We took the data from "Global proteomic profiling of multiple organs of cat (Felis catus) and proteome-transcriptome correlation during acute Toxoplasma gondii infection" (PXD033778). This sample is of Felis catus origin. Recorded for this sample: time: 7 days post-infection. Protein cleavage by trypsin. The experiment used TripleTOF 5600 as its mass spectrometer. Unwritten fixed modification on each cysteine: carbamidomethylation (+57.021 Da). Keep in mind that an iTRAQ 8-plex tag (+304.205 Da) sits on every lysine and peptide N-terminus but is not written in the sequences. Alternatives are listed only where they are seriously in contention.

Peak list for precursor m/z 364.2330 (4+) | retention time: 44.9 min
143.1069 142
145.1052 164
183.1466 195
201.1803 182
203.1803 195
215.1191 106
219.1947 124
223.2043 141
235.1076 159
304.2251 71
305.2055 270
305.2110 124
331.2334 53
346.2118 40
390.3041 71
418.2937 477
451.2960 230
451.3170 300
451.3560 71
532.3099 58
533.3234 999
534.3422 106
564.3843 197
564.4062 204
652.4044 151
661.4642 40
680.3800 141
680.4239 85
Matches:
1) LDFLPLK [99%]
Mods: only the fixed ones
Formula: C56[13C]14H116N14[15N]2O16
Calculated mass: 1452.9166 Da
Share of listed intensity explained: 50%
Cleavages seen: 6 of 6
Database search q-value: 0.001
From protein: AN1-type domain-containing protein (ZFAND2B, A0ABI7ZZL5)
Location: 18-24
Taxon: Felis catus
Residues the ladder does not order: none
Assigned peaks:
y1 451.3170
y2 564.4062
y3 661.4642
y3²⁺ 331.2334
b1 418.2937
b2 533.3234
b3 680.3800
a1 390.3041
a3 652.4044
tag ion 305.2110